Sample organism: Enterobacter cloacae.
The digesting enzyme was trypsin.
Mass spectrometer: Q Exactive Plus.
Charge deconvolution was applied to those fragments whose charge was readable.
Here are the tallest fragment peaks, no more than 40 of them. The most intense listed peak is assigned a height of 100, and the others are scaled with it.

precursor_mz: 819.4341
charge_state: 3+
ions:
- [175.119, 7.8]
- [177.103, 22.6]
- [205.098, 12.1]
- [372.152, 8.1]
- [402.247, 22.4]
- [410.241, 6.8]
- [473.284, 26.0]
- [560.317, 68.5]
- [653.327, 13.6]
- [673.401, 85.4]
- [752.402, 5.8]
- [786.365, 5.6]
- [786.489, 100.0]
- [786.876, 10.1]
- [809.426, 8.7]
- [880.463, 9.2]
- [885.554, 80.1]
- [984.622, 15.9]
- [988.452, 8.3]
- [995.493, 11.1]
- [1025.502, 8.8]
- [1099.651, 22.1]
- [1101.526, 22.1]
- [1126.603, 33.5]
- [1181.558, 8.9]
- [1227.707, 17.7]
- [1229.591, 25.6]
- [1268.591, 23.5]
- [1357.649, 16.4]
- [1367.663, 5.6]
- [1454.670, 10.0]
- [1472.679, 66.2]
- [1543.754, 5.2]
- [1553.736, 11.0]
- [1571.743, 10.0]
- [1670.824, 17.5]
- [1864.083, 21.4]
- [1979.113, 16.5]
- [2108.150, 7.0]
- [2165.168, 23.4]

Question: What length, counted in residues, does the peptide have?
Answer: Number of residues: 25.

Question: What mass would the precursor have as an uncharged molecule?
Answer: That works out to 2455.280 Da: (m/z − 1.00728) × 3.

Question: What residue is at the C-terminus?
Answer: Arginine [R].

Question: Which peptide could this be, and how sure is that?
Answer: GFSGEDARPALQGADVVLISAGVAR
How sure: 0.99

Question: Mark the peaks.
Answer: 786.489 is y8, 673.401 is y7, 885.554 is y9, 560.317 is y6, 1472.679 is b15, 1126.603 is y23^2, 473.284 is y5, 1229.591 is b12, 2165.168 is y22, 177.103 is a2, 402.247 is y4, 1099.651 is y11, 1101.526 is b11, 1864.083 is y19, 1227.707 is y13, 1670.824 is b17, 1979.113 is y20, 1357.649 is b14, 984.622 is y10, 205.098 is b2, 1553.736 is b16-H2O, 1454.670 is b15-H2O, 1571.743 is b16, 988.452 is b10, 372.152 is internal QGAD, 175.119 is y1, 2108.150 is y21, 410.241 is internal PALQ, 1543.754 is a16

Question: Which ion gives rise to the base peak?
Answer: mz=786.489; ion=y8; description=the last 8 residues (LISAGVAR), charge 1+

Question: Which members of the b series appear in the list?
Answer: b2, b10, b11, b12, b14, b15, b16 and b17.

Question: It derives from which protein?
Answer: Malate dehydrogenase (mdh, A0A7H8UCD5), residues 57 to 81.

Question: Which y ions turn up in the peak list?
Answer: y1, y4, y5, y6, y7, y8, y9, y10, y11, y13, y19, y20, y21, y22 and y23.